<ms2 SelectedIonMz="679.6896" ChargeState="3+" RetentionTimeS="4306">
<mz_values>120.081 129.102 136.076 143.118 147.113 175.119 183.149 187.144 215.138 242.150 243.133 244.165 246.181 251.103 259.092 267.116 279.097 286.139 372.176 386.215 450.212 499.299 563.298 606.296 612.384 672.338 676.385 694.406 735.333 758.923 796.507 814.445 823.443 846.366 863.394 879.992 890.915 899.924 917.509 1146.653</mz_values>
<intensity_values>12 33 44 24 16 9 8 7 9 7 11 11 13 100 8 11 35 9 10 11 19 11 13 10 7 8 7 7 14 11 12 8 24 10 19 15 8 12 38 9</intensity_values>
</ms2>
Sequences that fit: {"DYIEELQTKPEFQAVVK": "99%"}
Formula: C93H145N21O30 | Calculated mass: 2036.0466 Da | Precursor error: +0.2 ppm | Protein's organism: Dicentrarchus labrax | Measured neutral mass: 2036.047 Da | Order taken from the database: D1-Y2, L6-Q7, T8-K9, P10-V15
Matched peaks: 147.11 = y1+, 246.18 = y2+, 917.51 = y8+, 1146.65 = y10+, 694.41 = y12++, 758.92 = y13++, 823.44 = y14++, 879.99 = y15++, 279.10 = b2+, 129.10 = y1-H2O+, 814.45 = y14-H2O++, 251.10 = a2+, 215.14 = internal-IE-CO, 242.15 = internal-LQ, 243.13 = internal-IE, 259.09 = internal-EE, 372.18 = internal-IEE, 672.34 = internal-PEFQAV, 120.08 = imm(F), 136.08 = imm(Y)

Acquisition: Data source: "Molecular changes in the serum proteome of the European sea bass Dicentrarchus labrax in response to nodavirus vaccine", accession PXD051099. The sample analysed here came from Dicentrarchus labrax. Recorded for this sample: material: blood serum. Protease: trypsin. These spectra were measured on Orbitrap Exploris 480.